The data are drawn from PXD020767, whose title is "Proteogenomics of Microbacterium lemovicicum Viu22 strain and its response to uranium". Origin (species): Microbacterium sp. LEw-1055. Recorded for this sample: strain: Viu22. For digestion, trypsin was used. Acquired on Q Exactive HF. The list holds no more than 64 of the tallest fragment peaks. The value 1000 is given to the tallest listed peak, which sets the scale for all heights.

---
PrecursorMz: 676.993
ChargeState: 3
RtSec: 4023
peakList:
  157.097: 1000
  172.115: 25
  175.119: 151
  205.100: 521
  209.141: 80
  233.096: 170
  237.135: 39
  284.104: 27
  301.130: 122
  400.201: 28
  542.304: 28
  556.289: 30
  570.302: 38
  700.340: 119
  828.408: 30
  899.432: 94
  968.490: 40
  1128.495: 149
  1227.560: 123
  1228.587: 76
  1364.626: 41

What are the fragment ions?
175.119: y1, 700.340: y5, 828.408: y6, 899.432: y7, 1128.495: y9, 1227.560: y10, 1364.626: y11, 233.096: b2, 205.100: a2, 157.097: internal-GV, 209.141: internal-HV-CO, 237.135: internal-HV, 301.130: internal-YH

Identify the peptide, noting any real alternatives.
TMLGVYHVNDAQSFYQR [0.99]

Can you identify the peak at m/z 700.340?
What appears at m/z 700.340 is y5, namely the last 5 residues (SFYQR), charge 1+.

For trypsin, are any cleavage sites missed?
Missed sites: 0.

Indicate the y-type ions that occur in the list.
y1, y5, y6, y7, y9, y10 and y11.